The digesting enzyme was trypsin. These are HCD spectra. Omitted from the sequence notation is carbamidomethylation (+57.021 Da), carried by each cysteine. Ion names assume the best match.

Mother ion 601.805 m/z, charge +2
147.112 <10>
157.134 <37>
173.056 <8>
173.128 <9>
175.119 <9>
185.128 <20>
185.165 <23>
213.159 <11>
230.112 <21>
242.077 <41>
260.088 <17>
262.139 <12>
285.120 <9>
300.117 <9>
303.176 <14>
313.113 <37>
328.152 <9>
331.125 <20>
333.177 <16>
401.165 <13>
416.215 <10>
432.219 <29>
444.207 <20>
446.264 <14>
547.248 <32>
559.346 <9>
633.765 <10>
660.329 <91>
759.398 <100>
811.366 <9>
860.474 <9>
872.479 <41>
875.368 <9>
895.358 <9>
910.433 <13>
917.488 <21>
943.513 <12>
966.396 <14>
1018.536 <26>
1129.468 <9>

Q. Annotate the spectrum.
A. 157.134 = internal AL-CO, 173.056 = b(2), 175.119 = y(1), 185.128 = internal AL, 185.165 = internal LV-CO, 213.159 = internal LV, 242.077 = b(3)-H2O, 260.088 = b(3), 303.176 = y(3), 313.113 = b(4)-H2O, 331.125 = b(4), 416.215 = a(5), 432.219 = y(4), 444.207 = b(5), 547.248 = y(5), 660.329 = y(6), 759.398 = y(7), 872.479 = y(8), 943.513 = y(9)

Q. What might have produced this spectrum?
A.
* N(deam)GSALVIDEAGR - 99%

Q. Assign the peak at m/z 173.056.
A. The identity of the m/z 173.056 peak is b(2): the first 2 residues (NG), charge 1+.